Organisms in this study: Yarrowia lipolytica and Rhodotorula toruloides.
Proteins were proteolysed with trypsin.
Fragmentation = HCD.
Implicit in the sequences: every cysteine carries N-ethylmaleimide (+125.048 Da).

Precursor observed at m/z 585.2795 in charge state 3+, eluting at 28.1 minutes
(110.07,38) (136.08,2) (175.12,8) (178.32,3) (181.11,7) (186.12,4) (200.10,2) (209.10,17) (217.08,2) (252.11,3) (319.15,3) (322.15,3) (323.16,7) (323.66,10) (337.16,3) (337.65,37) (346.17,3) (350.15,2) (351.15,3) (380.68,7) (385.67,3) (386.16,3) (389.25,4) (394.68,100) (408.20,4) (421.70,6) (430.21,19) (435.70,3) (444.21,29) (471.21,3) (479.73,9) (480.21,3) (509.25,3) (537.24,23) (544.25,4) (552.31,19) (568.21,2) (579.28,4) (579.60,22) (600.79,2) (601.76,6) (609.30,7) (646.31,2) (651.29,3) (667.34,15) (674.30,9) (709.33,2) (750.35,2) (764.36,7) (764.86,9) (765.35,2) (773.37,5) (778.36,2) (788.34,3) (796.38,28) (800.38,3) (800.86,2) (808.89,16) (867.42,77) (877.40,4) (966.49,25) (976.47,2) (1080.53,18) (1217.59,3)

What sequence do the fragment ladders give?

Taking the precursor at m/z 585.2795 with its charge of 3+, we get a neutral mass of 1752.817 Da.

From a start of water plus a proton (19.018), the y ions read from the C-terminal end:
y1 175.12: +156.10 = R
y3 389.25: +214.13 = possibly L/I + T
y4 552.31: +163.06 = Y
y5 667.34: +115.03 = D
y6 796.38: +129.04 = E
y7 867.42: +71.04 = A
y8 966.49: +99.07 = V
y9 1080.53: +114.04 = N
y10 1217.59: +137.06 = H
From the last y ion to the intact peptide (MH+): 536.23 = an unassigned stretch

b fragments, read from the N-terminus, starting with one proton (1.007):
b2 209.10: +208.09 = possibly A + H
b3 337.16: +128.06 = Q
b4 408.20: +71.04 = A
b5 537.24: +129.04 = E
b6 674.30: +137.06 = H
b7 788.34: +114.04 = N

These singly charged ions give only part of the sequence: <gap 208.09>QAEHNVAEDY<gap 214.13>R.

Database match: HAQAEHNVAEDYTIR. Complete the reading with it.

HA weighs 208.096, for the gap of 208.09.
TI weighs 214.132, for the gap of 214.13.
The whole peptide comes to 1752.818 Da, against 1752.817 measured.

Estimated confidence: confident
Ions assigned:
b7^2: 394.68
y7: 867.42
immonium H: 110.07
b6^2: 337.65
b8^2: 444.21
y6: 796.38
y8: 966.49
b5: 537.24
prec-NH3^3: 579.60
y4: 552.31
y9: 1080.53
b2: 209.10
y14^2: 808.89
y5: 667.34
b6: 674.30
y13-NH3^2: 764.86
b9^2: 479.73
y1: 175.12
a2: 181.11
y13-H2O^2: 764.36
y10^2: 609.30
b11^2: 601.76
y13^2: 773.37
prec-H2O^3: 579.28
y3-H2O^2: 186.12
b4: 408.20
y3: 389.25
b10^2: 544.25
b9-NH3^2: 471.21
b7-NH3^2: 386.16
b3-H2O: 319.15
b7-H2O^2: 385.67
y14-NH3^2: 800.38
b8-NH3^2: 435.70
int. HN: 252.11
y10: 1217.59
b3: 337.16
a5: 509.25
b7: 788.34
a6: 646.31
int. AQ: 200.10
y12^2: 709.33
immonium Y: 136.08
y10-NH3^2: 600.79